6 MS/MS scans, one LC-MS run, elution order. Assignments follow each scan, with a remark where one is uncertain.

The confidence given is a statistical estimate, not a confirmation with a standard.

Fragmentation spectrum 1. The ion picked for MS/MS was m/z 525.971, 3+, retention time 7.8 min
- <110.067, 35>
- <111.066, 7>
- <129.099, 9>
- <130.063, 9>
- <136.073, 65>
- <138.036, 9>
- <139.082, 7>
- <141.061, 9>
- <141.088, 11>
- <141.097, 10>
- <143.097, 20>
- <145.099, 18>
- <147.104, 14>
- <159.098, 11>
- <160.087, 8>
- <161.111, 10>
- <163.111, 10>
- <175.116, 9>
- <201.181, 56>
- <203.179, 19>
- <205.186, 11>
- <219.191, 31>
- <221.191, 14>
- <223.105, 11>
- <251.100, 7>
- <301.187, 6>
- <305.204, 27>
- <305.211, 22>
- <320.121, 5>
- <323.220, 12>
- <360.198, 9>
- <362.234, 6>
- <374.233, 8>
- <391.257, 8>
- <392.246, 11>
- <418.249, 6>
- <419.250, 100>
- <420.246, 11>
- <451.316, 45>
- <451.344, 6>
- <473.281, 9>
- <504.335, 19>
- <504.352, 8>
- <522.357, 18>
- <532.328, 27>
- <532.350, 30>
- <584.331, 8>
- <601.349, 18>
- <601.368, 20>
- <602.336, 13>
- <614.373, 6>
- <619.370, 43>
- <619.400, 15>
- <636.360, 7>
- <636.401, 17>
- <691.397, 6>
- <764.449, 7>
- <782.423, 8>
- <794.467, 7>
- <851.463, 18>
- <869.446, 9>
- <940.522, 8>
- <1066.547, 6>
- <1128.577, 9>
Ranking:
* [+304.2054]-NISYSANAK[+304.2054]: 90%
Elemental formula: C55[13C]14H114N18[15N]2O21; Calculated monoisotopic mass: 1574.8878 Da; Intensity explained: 42%; Residues the ladder does not order: S5-A6
Identified fragments: 136.07 = Y immonium, 305.21 = whole tag, 391.26 = a_1, 419.25 = b_1, 451.32 = y_1, 504.35 = a_2, 522.36 = y_2, 532.35 = b_2, 601.37 = b_3-H2O, 602.34 = b_3-NH3, 619.37 = b_3, 636.40 = y_3, 782.42 = b_4, 794.47 = y_5, 851.46 = b_5-H2O, 940.52 = b_6

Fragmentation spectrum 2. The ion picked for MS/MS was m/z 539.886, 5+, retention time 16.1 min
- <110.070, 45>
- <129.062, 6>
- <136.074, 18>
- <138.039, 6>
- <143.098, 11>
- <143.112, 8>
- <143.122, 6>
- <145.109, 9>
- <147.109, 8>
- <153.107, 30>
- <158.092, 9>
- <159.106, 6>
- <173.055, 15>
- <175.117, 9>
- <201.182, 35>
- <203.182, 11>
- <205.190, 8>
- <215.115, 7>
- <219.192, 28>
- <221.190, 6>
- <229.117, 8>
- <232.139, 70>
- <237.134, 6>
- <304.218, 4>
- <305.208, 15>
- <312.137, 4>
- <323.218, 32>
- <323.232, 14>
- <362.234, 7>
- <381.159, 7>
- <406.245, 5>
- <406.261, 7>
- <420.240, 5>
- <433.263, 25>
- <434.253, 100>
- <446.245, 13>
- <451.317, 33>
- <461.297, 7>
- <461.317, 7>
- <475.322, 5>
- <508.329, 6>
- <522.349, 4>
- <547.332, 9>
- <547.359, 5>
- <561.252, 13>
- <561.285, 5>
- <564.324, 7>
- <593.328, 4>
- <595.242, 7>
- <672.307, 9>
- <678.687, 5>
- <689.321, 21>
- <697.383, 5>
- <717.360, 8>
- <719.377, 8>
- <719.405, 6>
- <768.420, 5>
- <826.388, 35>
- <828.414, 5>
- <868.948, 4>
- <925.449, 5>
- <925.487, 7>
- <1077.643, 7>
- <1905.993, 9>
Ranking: unknown

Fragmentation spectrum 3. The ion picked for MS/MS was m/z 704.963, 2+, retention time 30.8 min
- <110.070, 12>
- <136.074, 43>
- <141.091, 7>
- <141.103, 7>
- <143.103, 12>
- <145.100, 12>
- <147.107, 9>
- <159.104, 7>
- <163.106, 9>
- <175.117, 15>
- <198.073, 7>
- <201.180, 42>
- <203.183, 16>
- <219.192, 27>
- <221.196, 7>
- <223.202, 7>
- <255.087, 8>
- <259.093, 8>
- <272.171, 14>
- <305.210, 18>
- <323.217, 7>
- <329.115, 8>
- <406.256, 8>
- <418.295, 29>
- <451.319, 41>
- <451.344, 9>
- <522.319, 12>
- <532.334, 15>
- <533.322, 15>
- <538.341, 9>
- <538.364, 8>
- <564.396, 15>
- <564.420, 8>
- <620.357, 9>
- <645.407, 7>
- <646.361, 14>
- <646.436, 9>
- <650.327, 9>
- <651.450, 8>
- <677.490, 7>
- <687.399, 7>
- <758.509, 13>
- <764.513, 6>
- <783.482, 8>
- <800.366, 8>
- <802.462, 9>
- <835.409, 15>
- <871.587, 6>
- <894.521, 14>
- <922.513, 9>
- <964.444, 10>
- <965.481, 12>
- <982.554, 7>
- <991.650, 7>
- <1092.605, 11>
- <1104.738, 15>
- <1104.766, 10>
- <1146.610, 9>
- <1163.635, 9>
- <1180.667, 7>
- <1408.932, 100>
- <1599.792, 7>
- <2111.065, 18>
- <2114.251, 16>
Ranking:
* [+304.2054]-INIILSK[+304.2054]: 75%
* anything else: 25%
Identified fragments: 305.21 = whole tag, 418.30 = b_1, 451.32 = y_1, 532.33 = b_2, 538.34 = y_2, 758.51 = b_4, 764.51 = y_4, 871.59 = b_5, 991.65 = y_6, 1408.93 = prec

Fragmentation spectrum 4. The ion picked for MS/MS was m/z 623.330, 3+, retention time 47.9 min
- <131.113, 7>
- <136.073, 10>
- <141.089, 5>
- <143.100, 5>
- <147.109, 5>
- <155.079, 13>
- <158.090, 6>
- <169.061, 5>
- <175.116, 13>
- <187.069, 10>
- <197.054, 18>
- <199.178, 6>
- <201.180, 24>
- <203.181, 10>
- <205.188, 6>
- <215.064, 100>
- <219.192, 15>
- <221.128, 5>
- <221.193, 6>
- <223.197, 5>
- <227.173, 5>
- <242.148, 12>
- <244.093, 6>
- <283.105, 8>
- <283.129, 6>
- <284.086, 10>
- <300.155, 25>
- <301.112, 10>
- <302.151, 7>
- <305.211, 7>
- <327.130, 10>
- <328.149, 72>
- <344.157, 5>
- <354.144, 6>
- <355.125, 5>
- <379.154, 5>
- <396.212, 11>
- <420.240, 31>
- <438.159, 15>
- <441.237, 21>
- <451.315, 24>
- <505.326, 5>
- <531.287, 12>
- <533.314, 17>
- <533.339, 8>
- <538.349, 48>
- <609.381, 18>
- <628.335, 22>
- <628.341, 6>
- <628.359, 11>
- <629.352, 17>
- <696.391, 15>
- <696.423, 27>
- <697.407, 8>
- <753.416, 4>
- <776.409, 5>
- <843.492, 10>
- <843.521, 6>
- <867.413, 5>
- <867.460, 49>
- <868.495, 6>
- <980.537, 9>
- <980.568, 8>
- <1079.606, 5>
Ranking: unidentified
A peptide near this m/z would explain some peaks: [+304.2054]-DLYGNIVLSGGSTMFPGIADR/4 at m/z 622.57, with 531.29 = y_5, 628.34 = y_6, 696.39 = b_3, 980.54 = b_6, 1079.61 = b_7

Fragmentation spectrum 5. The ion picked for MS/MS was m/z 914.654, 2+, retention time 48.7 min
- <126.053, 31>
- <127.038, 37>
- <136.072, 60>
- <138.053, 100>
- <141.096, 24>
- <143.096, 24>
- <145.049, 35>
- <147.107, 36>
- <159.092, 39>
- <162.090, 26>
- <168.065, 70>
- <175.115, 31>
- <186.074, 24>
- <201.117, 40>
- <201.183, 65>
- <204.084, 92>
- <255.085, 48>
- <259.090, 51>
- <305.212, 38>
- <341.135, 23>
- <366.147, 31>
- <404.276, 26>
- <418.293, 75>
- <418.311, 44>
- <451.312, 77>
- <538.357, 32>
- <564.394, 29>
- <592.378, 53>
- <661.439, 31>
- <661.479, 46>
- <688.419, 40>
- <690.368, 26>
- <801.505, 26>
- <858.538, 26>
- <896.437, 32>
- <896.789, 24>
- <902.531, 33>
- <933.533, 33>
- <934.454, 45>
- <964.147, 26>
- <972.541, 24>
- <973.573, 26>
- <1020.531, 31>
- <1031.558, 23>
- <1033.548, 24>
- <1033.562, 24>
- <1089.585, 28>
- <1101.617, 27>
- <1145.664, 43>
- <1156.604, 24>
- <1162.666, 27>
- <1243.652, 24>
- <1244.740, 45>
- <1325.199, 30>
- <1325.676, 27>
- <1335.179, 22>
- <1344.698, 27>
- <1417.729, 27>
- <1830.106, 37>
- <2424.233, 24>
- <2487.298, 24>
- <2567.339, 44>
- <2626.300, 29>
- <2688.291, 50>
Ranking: none found

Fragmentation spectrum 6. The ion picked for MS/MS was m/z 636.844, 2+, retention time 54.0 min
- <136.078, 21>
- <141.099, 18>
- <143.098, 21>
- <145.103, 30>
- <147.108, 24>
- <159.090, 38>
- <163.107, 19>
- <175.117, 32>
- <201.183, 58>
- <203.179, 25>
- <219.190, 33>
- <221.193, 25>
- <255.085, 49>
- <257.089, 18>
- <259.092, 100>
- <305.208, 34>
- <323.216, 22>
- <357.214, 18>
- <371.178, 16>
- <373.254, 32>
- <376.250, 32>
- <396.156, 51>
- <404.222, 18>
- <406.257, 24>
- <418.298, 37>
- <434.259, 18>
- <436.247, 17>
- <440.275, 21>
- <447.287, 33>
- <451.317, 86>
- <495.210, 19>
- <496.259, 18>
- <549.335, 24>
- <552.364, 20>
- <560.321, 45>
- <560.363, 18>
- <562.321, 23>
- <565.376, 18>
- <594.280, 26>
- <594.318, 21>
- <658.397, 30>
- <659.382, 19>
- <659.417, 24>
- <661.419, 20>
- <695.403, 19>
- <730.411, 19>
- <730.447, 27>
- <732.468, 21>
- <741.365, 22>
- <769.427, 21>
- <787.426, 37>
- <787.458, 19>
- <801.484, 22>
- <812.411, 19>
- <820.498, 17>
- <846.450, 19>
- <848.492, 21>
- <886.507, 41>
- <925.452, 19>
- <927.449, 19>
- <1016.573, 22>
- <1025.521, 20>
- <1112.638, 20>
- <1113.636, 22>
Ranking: no confident match

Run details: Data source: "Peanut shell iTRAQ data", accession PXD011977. In terms of species, the sample is from Arachis hypogaea. Cleaved with trypsin. Instrument for these spectra: TripleTOF 5600.